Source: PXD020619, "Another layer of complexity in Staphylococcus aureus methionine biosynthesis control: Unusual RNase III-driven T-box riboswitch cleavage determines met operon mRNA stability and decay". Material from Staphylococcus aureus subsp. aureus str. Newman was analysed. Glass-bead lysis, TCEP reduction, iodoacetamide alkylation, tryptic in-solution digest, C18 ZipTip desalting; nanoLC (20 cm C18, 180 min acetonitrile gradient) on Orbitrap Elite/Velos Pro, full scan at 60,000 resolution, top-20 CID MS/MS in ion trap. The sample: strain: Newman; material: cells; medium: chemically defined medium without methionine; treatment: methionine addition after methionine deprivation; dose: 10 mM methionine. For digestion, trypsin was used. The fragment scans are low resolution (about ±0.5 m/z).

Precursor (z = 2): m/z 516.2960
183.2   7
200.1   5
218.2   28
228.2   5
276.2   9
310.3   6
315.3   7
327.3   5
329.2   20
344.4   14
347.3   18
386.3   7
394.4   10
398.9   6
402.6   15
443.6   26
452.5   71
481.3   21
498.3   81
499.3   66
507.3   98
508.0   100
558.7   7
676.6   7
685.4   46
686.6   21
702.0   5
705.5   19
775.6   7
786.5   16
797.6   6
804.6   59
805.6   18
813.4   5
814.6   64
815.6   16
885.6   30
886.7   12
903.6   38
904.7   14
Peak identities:
  218.2 y2
  347.3 y3
  705.5 y6
  804.6 y7
  903.6 y8
  452.5 y8²⁺
  228.2 b2
  327.3 b3
  685.4 b6
  814.6 b7
  885.6 b8
  344.4 y6-H2O²⁺
  310.3 b3-NH3
  797.6 b7-NH3
  386.3 a4
  443.6 b8²⁺ or y8-H2O²⁺
  786.5 y7-H2O or a7
  507.3 p-H2O²⁺
  686.6 b6 13C
  805.6 y7 13C
  815.6 b7 13C
  886.7 b8 13C
  904.7 y8 13C
Match: KVVSRDEAK - firm, 99%
PTMs: none
Chemical formula: C43H78N14O15
Calculated mass: 1030.5771 Da
Precursor error: +0.3 ppm
Explained intensity: 63%
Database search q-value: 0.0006
Observed mass: 1030.577 Da
Residues the ladder does not order: S4-D6